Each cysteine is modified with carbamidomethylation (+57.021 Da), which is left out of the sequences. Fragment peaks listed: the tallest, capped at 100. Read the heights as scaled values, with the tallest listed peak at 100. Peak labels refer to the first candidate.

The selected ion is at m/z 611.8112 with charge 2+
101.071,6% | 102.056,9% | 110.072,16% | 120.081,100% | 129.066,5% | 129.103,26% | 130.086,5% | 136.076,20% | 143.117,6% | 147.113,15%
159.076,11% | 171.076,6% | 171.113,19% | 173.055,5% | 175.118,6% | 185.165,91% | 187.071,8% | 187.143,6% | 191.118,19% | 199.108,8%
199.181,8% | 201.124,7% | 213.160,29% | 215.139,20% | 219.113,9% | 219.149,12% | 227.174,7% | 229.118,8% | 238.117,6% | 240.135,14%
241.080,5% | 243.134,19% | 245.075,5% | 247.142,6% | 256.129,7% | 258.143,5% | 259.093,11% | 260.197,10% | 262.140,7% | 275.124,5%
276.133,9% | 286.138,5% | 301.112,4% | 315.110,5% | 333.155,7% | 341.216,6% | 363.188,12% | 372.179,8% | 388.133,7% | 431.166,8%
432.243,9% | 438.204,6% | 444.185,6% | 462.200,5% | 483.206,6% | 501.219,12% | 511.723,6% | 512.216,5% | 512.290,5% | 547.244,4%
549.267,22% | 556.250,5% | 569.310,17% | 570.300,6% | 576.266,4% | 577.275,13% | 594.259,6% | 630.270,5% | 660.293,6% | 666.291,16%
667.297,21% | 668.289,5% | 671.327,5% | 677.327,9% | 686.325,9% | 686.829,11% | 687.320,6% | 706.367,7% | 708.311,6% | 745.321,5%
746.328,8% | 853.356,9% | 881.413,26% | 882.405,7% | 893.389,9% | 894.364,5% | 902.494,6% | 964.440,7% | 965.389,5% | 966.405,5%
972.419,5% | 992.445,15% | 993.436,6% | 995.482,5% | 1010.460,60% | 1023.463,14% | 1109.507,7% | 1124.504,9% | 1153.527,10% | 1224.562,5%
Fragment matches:
101.071,Imm-Q
102.056,Imm-E
120.081,Imm-F
129.103,y1-H2O
130.086,y1-NH3
147.113,y1
185.165,a2
213.160,b2
262.140,y2
286.138,int VEG
333.155,int GFQ
363.188,y3
462.200,int EGFQ
549.267,y4
660.293,y5-NH3
677.327,y5
881.413,y7
992.445,y8-H2O
993.436,y8-NH3
1010.460,y8
ID: LVEGFQWTDK (99%)
Share of listed intensity explained: 41%; Cleavages seen: 7 of 9; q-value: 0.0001; Precursor neutral mass: 1221.608 Da; Order not fixed by the main ion series: L1-V2, G4-F5

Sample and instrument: Protease for the digest: trypsin. Fragment ions were generated by HCD.